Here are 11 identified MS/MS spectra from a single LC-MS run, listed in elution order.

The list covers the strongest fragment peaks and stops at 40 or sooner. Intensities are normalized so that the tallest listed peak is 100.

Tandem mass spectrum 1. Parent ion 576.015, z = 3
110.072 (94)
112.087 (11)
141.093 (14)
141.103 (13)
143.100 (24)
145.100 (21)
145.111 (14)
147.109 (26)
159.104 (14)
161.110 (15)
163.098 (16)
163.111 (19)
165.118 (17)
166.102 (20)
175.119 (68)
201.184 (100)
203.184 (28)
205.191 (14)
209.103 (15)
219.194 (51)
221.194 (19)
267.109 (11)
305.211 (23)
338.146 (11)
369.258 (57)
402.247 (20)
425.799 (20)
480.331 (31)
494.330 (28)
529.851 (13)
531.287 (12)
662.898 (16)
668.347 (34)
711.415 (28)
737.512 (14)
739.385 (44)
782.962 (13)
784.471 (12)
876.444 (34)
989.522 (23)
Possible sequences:
1) (+304.21)-K(+304.21)LHAAGFFAR: 98%
PTMs: an iTRAQ 8-plex tag on the N-terminus and an iTRAQ 8-plex tag on K1; Chemical formula: C67[13C]14H128N22[15N]2O17
Peaks accounted for:
175.119: y1
668.347: y6
739.385: y7
876.444: y8
989.522: y9
737.512: b1
369.258: b1 2+
425.799: b2 2+
494.330: b3 2+
529.851: b4 2+
209.103: internal-HA
110.072: H immonium
112.087: R-NH3 immonium
305.211: intact tag

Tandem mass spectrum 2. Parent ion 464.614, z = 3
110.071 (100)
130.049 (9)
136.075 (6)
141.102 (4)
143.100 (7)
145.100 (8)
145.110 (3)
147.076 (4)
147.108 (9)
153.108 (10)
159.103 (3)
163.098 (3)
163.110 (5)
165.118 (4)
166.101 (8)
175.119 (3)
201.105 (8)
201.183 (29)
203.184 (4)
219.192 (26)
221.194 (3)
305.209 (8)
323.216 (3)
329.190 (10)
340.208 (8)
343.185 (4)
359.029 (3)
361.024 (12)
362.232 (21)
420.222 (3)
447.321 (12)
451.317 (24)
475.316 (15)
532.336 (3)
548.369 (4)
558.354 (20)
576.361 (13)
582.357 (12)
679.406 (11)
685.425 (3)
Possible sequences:
1) (+304.21)-GLTHPMK(+304.21): 95%
PTMs: an iTRAQ 8-plex tag on the N-terminus and an iTRAQ 8-plex tag on K7; Chemical formula: C48[13C]14H106N16[15N]2O15S
Peaks accounted for:
451.317: y1
582.357: y2
679.406: y3
340.208: y3 2+
362.232: b1
475.316: b2
576.361: b3
558.354: b3-H2O
447.321: a2
548.369: a3
110.071: H immonium
305.209: intact tag

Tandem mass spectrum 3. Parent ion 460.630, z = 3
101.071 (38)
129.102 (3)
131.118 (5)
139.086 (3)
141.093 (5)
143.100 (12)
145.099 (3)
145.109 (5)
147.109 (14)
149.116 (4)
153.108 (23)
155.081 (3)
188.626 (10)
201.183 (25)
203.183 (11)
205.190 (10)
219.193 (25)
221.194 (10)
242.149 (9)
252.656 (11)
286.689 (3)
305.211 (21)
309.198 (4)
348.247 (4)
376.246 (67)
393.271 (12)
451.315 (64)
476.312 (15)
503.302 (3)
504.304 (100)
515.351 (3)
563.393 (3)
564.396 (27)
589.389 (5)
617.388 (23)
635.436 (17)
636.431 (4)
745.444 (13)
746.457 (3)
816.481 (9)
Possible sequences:
1) (+304.21)-AQLQALK(+304.21): 99%
PTMs: an iTRAQ 8-plex tag on the N-terminus and an iTRAQ 8-plex tag on K7; Chemical formula: C48[13C]14H110N16[15N]2O16
Peaks accounted for:
451.315: y1
564.396: y2
635.436: y3
376.246: b1
504.304: b2
617.388: b3
745.444: b4
816.481: b5
476.312: a2
589.389: a3
242.149: internal-QL
101.071: Q immonium
305.211: intact tag

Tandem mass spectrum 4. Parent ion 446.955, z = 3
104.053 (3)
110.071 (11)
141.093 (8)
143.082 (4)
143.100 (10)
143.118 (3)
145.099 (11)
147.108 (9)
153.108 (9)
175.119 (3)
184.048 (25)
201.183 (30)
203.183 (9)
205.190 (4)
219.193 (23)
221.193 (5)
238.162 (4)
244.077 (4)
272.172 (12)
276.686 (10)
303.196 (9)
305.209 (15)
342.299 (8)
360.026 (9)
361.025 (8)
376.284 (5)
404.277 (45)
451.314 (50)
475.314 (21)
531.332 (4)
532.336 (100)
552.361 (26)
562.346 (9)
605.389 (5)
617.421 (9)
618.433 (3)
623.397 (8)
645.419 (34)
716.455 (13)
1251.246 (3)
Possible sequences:
1) (+304.21)-VAGLAATK(+304.21): 99%
PTMs: an iTRAQ 8-plex tag on the N-terminus and an iTRAQ 8-plex tag on K8; Chemical formula: C46[13C]14H107N15[15N]2O16
Peaks accounted for:
451.314: y1
552.361: y2
276.686: y2 2+
623.397: y3
404.277: b1
475.314: b2
532.336: b3
645.419: b4
716.455: b5
605.389: y3-H2O
303.196: y3-H2O 2+
376.284: a1
617.421: a4
143.082: internal-AA
305.209: intact tag

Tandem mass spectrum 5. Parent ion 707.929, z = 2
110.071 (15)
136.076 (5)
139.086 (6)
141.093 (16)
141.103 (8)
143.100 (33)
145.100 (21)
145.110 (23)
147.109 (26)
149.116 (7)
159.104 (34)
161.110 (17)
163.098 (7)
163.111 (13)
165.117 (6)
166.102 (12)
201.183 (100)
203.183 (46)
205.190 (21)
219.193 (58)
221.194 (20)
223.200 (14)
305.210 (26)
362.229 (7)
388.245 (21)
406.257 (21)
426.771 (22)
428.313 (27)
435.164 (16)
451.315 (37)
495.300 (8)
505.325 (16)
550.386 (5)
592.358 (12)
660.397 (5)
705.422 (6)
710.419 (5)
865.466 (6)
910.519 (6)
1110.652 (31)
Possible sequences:
1) (+304.21)-TVSLC(+57.02)VK(+304.21): 90%
PTMs: an iTRAQ 8-plex tag on the N-terminus, carbamidomethylation on C5 and an iTRAQ 8-plex tag on K7; Chemical formula: C48[13C]14H111N15[15N]2O17S
Peaks accounted for:
451.315: y1
550.386: y2
710.419: y3
910.519: y5
406.257: b1
505.325: b2
592.358: b3
865.466: b5
305.210: intact tag

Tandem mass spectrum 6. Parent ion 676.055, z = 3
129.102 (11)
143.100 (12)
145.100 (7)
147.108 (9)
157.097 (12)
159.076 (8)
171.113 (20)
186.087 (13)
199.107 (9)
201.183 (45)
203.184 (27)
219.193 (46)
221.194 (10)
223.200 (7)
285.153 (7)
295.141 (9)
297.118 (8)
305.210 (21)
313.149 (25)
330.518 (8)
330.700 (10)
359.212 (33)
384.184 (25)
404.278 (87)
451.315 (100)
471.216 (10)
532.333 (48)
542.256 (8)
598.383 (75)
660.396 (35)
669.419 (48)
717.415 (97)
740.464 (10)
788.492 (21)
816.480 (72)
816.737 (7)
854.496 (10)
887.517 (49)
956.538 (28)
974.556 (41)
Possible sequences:
1) (+304.21)-VQQGVASPTNAAFK(+304.21): 99%
PTMs: an iTRAQ 8-plex tag on the N-terminus and an iTRAQ 8-plex tag on K14; Chemical formula: C76[13C]14H148N24[15N]2O26
Peaks accounted for:
451.315: y1
598.383: y2
669.419: y3
740.464: y4
854.496: y5
404.278: b1
532.333: b2
660.396: b3
717.415: b4
816.480: b5
887.517: b6
974.556: b7
956.538: b7-H2O
788.492: a5
129.102: internal-GV-CO
157.097: internal-GV
159.076: internal-AS
171.113: internal-VA
186.087: internal-QG
199.107: internal-PT
285.153: internal-QGV
295.141: internal-PTN-H2O
313.149: internal-PTN
384.184: internal-PTNA
305.210: intact tag

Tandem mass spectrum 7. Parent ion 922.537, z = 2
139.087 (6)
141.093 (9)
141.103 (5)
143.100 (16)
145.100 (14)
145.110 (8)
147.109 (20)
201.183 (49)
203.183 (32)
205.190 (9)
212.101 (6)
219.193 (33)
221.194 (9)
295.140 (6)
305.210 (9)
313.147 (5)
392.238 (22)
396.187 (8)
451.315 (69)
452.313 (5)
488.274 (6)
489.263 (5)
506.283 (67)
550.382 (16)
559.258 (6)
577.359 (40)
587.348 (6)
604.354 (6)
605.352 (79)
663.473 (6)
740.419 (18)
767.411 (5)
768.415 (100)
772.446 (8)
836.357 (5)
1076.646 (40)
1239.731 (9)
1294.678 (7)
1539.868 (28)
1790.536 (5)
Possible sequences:
1) (+304.21)-SNVYPNTTLVK(+304.21): 99%
PTMs: an iTRAQ 8-plex tag on the N-terminus and an iTRAQ 8-plex tag on K11; Chemical formula: C69[13C]14H138N20[15N]2O24
Peaks accounted for:
451.315: y1
550.382: y2
663.473: y3
1076.646: y7
1239.731: y8
392.238: b1
506.283: b2
605.352: b3
768.415: b4
1294.678: b9
488.274: b2-H2O
489.263: b2-NH3
587.348: b3-H2O
577.359: a3
740.419: a4
212.101: internal-PN
295.140: internal-PNT-H2O
313.147: internal-PNT
305.210: intact tag

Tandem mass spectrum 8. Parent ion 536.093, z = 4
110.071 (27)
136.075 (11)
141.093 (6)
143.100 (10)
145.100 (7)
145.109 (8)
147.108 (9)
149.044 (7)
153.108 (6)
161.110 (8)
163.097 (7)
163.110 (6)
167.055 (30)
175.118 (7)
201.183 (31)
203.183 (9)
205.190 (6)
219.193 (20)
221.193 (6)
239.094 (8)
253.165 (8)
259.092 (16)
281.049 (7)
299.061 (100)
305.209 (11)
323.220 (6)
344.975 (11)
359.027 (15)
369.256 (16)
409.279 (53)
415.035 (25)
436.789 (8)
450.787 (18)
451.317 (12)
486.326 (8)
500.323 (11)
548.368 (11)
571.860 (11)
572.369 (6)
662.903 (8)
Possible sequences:
1) (+304.21)-K(+304.21)YVPLDLRPK(+304.21): 99%
PTMs: an iTRAQ 8-plex tag on the N-terminus, an iTRAQ 8-plex tag on K1 and an iTRAQ 8-plex tag on K10; Chemical formula: C79[13C]21H169N24[15N]3O23
Peaks accounted for:
451.317: y1
548.368: y2
409.279: y4 2+
571.860: y7 2+
369.256: b1 2+
450.787: b2 2+
500.323: b3 2+
662.903: b6 2+
136.075: Y immonium
305.209: intact tag

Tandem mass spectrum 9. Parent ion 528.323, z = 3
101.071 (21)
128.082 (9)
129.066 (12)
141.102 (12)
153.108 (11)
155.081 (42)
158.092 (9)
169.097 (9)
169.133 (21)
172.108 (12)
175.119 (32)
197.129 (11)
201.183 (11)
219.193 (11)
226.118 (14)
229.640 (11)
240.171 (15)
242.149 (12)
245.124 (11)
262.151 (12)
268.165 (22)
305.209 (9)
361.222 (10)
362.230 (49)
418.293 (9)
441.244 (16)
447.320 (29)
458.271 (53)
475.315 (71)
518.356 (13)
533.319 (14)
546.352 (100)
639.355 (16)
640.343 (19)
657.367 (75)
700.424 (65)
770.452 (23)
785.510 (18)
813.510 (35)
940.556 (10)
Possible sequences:
1) (+304.21)-GLAPGLIQAPVSR: 99%
PTMs: an iTRAQ 8-plex tag on the N-terminus; Chemical formula: C64[13C]7H123N20[15N]O19
Peaks accounted for:
175.119: y1
262.151: y2
361.222: y3
458.271: y4
229.640: y4 2+
657.367: y6
770.452: y7
940.556: y9
362.230: b1
475.315: b2
546.352: b3
700.424: b5
813.510: b6
158.092: y1-NH3
245.124: y2-NH3
172.108: y3-H2O 2+
441.244: y4-NH3
639.355: y6-H2O
640.343: y6-NH3
447.320: a2
518.356: a3
141.102: internal-AP-CO
155.081: internal-PG
169.097: internal-AP
169.133: internal-PV-CO
197.129: internal-PV
226.118: internal-APG
242.149: internal-IQ
268.165: internal-PGL
101.071: Q immonium

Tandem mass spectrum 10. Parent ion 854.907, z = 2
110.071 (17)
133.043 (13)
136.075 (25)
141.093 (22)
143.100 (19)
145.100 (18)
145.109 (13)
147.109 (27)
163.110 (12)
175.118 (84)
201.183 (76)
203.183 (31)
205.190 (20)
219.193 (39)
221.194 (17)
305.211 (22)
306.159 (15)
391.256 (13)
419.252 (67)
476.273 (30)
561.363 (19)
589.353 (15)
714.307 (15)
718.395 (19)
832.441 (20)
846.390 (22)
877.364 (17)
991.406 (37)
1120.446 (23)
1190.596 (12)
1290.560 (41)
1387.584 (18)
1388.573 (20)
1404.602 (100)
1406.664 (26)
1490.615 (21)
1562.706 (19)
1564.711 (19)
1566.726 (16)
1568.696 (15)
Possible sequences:
1) (+304.21)-NGLENYC(+57.02)FTMR: 99%
PTMs: an iTRAQ 8-plex tag on the N-terminus and carbamidomethylation on C7; Chemical formula: C66[13C]7H113N20[15N]O22S2
Peaks accounted for:
175.118: y1
306.159: y2
714.307: y5
877.364: y6
991.406: y7
1120.446: y8
1290.560: y10
419.252: b1
476.273: b2
589.353: b3
718.395: b4
832.441: b5
391.256: a1
561.363: a3
846.390: parent-NH3 2+
133.043: C(cam) immonium
136.075: Y immonium
305.211: intact tag

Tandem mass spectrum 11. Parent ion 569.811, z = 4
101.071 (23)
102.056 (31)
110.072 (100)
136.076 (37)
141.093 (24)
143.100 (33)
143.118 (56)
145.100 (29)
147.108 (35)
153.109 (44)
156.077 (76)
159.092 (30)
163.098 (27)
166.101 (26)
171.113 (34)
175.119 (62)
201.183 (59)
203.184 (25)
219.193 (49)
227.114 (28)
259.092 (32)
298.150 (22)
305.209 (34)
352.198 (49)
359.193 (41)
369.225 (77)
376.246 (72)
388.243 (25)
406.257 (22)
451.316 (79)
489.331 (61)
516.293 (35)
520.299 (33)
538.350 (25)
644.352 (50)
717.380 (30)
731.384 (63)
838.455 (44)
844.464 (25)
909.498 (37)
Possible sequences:
1) (+304.21)-TNQSVGLGIEELSGAFPPR: 90%
PTMs: an iTRAQ 8-plex tag on the N-terminus; Chemical formula: C93[13C]7H162N27[15N]O32
Peaks accounted for:
175.119: y1
369.225: y3
516.293: y4
644.352: y6
731.384: y7
844.464: y8
406.257: b1
520.299: b2
352.198: y3-NH3
717.380: b4-H2O
101.071: Q immonium
102.056: E immonium

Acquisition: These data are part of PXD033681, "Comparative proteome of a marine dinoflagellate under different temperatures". The sample was taken from Prorocentrum donghaiense. Trizol protein extraction, reduction/alkylation, trypsin digestion, C18 desalting, iTRAQ 8-plex labelling, high-pH reversed-phase fractionation, nano-LC-MS/MS on a Q Exactive. Recorded for this sample: material: cells; medium: K medium in filtered seawater (30 psu); itraq mix: 19, 22, 25 and 28 °C, two biological replicates each. Protein cleavage by trypsin. MS2 spectra: HCD, acquired on Q Exactive.